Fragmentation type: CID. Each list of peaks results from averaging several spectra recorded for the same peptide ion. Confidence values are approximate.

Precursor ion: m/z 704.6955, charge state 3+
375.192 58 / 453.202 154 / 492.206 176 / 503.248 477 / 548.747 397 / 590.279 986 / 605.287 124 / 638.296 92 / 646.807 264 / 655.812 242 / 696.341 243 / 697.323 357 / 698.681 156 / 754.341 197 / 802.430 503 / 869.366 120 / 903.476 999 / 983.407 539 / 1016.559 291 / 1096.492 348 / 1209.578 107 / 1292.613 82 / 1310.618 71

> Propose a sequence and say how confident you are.
HLSDPFGN(deam)NLLTVISGAAER 90% / HLSDPFGNN(deam)LLTVISGAAER 10%
The peaks do not settle the modification site.

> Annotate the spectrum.
375.192	y3
453.202	b4
492.206	b9++
503.248	y5
548.747	b10++
590.279	y6
605.287	b11++
646.807	b12-H2O++
655.812	b12++
696.341	b13-H2O++
697.323	b6
698.681	parent-H2O+++
754.341	b7
802.430	y8
869.366	b8
903.476	y9
983.407	b9
1016.559	y10
1096.492	b10
1209.578	b11
1292.613	b12-H2O
1310.618	b12